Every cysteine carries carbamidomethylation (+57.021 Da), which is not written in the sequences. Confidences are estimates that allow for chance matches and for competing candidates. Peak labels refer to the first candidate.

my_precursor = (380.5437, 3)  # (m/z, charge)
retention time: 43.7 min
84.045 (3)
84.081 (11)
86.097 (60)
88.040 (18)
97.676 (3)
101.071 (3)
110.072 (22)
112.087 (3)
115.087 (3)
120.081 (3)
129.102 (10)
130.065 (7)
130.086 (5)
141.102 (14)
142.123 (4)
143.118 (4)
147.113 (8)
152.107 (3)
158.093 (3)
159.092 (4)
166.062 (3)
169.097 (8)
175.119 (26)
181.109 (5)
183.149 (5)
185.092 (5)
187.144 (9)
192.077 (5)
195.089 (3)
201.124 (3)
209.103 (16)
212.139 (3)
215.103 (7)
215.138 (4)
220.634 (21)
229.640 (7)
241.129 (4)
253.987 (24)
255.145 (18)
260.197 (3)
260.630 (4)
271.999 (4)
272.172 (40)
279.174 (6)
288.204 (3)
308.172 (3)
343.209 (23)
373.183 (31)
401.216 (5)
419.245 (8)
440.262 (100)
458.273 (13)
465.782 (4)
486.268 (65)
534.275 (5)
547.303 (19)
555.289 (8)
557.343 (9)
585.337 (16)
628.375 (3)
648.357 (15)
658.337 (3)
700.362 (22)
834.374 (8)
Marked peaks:
y1 +R 175.12
y2 +P 272.17
y3 +A 343.21
y4 +P 440.26
y4^2 220.63
y5 +D 555.29
b3 +TRD 373.18
b4 +L 486.27
b5 +V 585.34
b6 +D 700.36
y1-NH3 158.09
y2-NH3 255.15
b2-NH3 241.13
a4 458.27
a5 557.34
int(PA-CO) 141.10
int(PA) 169.10
int(VD) 215.10
immonium L/I 86.10
immonium D 88.04
immonium R-NH3 112.09
Putative IDs:
  TRDLVDPAPR (99%)
PTMs: none
Theoretical neutral mass: 1138.6095 Da
Error: -0.2 ppm
Explained intensity: 65%
Cleavages seen: 7 of 9
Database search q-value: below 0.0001
Protein's organism: Leishmania tarentolae

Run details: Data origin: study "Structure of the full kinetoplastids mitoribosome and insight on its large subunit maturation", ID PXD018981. The study covers Leishmania tarentolae and Trypanosoma cruzi cruzi. Protease for the digest: trypsin. Which instrument and fragmentation? Q Exactive and HCD.